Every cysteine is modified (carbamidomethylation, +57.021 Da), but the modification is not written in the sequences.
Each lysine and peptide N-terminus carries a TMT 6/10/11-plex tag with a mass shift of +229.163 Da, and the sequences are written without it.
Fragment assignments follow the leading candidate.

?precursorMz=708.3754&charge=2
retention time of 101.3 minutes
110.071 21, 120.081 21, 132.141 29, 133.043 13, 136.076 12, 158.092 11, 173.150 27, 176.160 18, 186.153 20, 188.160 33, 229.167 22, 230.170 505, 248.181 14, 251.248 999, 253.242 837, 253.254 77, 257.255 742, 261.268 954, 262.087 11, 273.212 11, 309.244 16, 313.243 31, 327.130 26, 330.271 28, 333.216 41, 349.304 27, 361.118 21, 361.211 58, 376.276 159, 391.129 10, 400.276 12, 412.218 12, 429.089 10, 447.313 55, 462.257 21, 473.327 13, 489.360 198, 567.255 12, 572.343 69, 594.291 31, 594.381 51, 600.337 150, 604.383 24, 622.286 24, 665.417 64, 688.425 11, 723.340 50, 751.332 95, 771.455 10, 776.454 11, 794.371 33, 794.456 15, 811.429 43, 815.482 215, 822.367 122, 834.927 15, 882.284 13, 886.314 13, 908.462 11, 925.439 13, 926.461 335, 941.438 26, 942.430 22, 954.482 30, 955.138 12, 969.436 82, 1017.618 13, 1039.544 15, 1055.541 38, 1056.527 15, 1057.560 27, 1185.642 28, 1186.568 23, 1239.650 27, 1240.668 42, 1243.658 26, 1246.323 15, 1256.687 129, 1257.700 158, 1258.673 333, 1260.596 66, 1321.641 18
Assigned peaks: y1 +K (376.276) | y2 +A (447.313) | y3 +F (594.381) | y4 +A (665.417) | y4++ (333.216) | y5 +E (794.456) | y6 +C (954.482) | y7 +T (1055.541) | b1 +M (361.211) | b2 +T (462.257) | b3 +C (622.286) | b4 +E (751.332) | b5 +A (822.367) | b6 +F (969.436) | y5-H2O (776.454) | a3 (594.291) | a4 (723.340) | a5 (794.371) | a6 (941.438) | imm(F) (120.081) | imm(C(cam)) (133.043) | tag ion (230.170)
Possible peptides:
* MTCEAFAK [good, 90%]
Monoisotopic mass: 1414.7354 Da
Precursor mass error: +0.6 ppm
Intensity explained: 20%
Precursor neutral mass: 1414.736 Da
Residues the ladder does not order: none

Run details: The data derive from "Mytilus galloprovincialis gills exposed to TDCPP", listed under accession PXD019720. The sample is from Mytilus galloprovincialis. Sample conditions: run type: fraction series; material: gills; mixed conditions: control, solvent control (acetone) and TDCPP 10 µg/L at 7 and 28 days; extract: high pH reversed-phase peptide fraction; fraction: fraction 5. The sample was digested using trypsin. Spectra were acquired on LTQ Orbitrap Elite.